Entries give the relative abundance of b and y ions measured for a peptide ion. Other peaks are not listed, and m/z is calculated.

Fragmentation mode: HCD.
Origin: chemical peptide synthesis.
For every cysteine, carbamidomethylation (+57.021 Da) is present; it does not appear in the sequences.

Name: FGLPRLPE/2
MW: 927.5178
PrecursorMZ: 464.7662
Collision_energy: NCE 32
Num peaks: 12
205.0972 20 b2
245.1132 8 y2
306.1792 7 y5++
318.1812 2 b3
358.1973 1 y3
362.7213 2 y6++
514.2984 3 y4
571.3351 4 b5
611.3511 100 y5
684.4191 4 b6
724.4352 9 y6
781.4719 31 b7

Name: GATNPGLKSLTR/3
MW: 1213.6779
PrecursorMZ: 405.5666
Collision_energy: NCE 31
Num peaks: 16
129.0659 18 b2
175.1190 14 y1
230.1135 2 b3
276.1666 5 y2
302.6925 3 y5++
359.2345 2 y6++
387.7452 8 y7++
389.2507 6 y3
436.2716 100 y8++
476.2827 36 y4
493.2931 12 y9++
543.8170 16 y10++
604.3777 15 y5
717.4617 6 y6
774.4832 10 y7
871.5359 20 y8

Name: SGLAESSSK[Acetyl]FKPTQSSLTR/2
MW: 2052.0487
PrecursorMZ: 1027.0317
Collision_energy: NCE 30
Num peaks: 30
175.1190 6 y1
258.1448 12 b3
276.1666 4 y2
329.1819 6 b4
389.2507 1 y3
458.2245 4 b5
476.2827 2 y4
545.2566 2 b6
563.3148 8 y5
632.2886 1 b7
667.8750 2 y11++
691.3734 2 y6
711.3910 6 y12++
719.3206 1 b8
754.9070 5 y13++
792.4210 2 y7
798.4230 24 y14++
862.9443 12 y15++
889.4738 100 y8
898.4629 14 y16++
955.0049 6 y17++
983.5156 2 y18++
1017.5687 31 y9
1036.4945 5 b10
1164.6372 32 y10
1334.7427 9 y11
1421.7747 10 y12
1508.8068 9 y13
1595.8387 11 y14
1724.8813 3 y15

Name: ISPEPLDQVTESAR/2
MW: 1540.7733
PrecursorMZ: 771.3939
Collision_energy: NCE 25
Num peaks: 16
201.1234 3 b2
333.1881 2 y3
427.2187 4 b4
462.2307 1 y4
558.2882 42 y10++
563.2784 3 y5
622.8095 2 y11++
662.3468 5 y6
671.3359 100 y12++
714.8519 17 y13++
790.4053 5 y7
905.4323 5 y8
1018.5164 2 y9
1115.5691 39 y10
1244.6117 2 y11
1341.6644 6 y12

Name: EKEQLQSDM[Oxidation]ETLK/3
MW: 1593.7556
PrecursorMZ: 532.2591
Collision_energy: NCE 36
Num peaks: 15
147.1128 37 y1
258.1448 11 b2
260.1969 27 y2
314.6687 2 b5++
361.2445 40 y3
376.6784 3 y6++
387.1874 12 b3
420.1944 2 y7++
490.2871 26 y4
515.2460 20 b4
628.3301 13 b5
637.3225 37 y5
752.3495 31 y6
839.3815 100 y7
967.4401 15 y8

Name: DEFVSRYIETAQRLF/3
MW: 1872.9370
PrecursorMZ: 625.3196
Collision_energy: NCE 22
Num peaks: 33
166.0863 17 y1
245.0768 62 b2
279.1703 3 y2
282.1686 1 y4++
317.6872 3 y5++
367.6770 4 b6++
368.2110 10 y6++
392.1452 29 b3
432.7323 5 y7++
435.2714 7 y3
449.2087 9 b7++
489.2744 2 y8++
491.2137 10 b4
505.7507 10 b8++
563.3300 31 y4
570.2720 15 b9++
578.2457 1 b5
620.7958 13 b10++
634.3671 18 y5
648.8566 6 y10++
656.3144 2 b11++
692.3726 62 y11++
734.3468 5 b6
735.4148 30 y6
741.9068 64 y12++
798.3943 7 b13++
815.4410 100 y13++
854.9363 14 b14++
864.4574 31 y7
897.4101 16 b7
977.5414 2 y8
1010.4942 9 b8
1139.5367 7 b9

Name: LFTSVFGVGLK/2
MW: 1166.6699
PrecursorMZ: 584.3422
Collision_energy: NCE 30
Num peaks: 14
147.1128 3 y1
260.1969 2 y2
261.1598 30 b2
317.2183 10 y3
360.2262 2 y7++
362.2074 5 b3
416.2867 2 y4
454.2660 2 y9++
473.3082 13 y5
620.3766 29 y6
719.4450 13 y7
806.4771 30 y8
907.5247 100 y9
1054.5931 14 y10

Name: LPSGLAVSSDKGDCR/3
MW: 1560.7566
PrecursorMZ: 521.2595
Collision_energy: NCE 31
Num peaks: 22
175.1190 5 y1
211.1441 15 b2
318.1501 5 y5++
335.1496 67 y2
355.1976 7 b4
419.1796 4 y7++
450.1765 4 y3
462.6956 13 y8++
507.1980 18 y4
512.2299 16 y9++
547.7484 29 y10++
604.2904 11 y11++
614.3144 2 b13++
632.8011 40 y12++
635.2930 11 y5
676.3171 100 y13++
724.8436 47 y14++
750.3199 4 y6
837.3519 7 y7
924.3840 22 y8
1023.4524 7 y9
1094.4895 5 y10

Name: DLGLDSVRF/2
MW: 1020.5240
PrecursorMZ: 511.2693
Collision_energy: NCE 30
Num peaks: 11
166.0863 1 y1
229.1183 29 b2
286.1397 32 b3
322.1874 3 y2
399.2238 2 b4
421.2558 3 y3
453.7558 2 y8++
508.2878 17 y4
623.3148 51 y5
736.3988 14 y6
793.4203 100 y7

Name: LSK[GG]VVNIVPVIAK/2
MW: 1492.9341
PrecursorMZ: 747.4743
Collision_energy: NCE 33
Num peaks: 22
147.1128 9 y1
201.1234 3 b2
218.1499 19 y2
331.2340 15 y3
430.3024 2 y4
443.2613 21 b3
484.3004 2 b8++
527.3552 100 y5
542.3297 18 b4
626.4236 24 y6
641.3981 9 b5
647.4163 10 y11++
690.9323 6 y12++
739.5076 12 y7
755.4410 5 b6
853.5505 40 y8
868.5251 9 b7
952.6190 61 y9
967.5935 9 b8
1051.6874 35 y10
1163.7147 3 b10
1276.7987 2 b11

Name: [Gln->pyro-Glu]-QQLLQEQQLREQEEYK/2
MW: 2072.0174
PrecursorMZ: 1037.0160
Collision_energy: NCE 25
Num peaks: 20
147.1128 4 y1
240.0979 15 b2
353.1819 100 b3
466.2660 81 b4
594.3246 27 b5
675.8361 6 y10++
723.3672 38 b6
740.3574 12 y11++
804.3867 36 y12++
851.4258 11 b7
860.9286 24 y13++
917.4707 17 y14++
979.4843 18 b8
981.4636 52 y7
1092.5684 28 b9
1094.5476 41 y8
1222.6062 40 y9
1350.6648 31 y10
1479.7074 39 y11
1607.7660 17 y12

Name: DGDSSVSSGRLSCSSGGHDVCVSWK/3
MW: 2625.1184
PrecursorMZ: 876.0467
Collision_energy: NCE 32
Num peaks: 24
147.1128 28 y1
173.0557 24 b2
288.0826 50 b3
333.1921 19 y2
375.1147 17 b4
420.2242 43 y3
679.3232 16 y5
778.3916 15 y6
893.4186 15 y7
924.8743 37 b19++
946.4305 19 y17++
974.4085 19 b20++
989.9465 28 y18++
1030.4774 15 y8
1033.4625 100 y19++
1054.4238 21 b21++
1082.9967 43 y20++
1103.9580 14 b22++
1126.5128 26 y21++
1144.5204 17 y10
1147.4740 11 b23++
1170.0288 32 y22++
1318.5845 13 y12
1596.6554 14 b17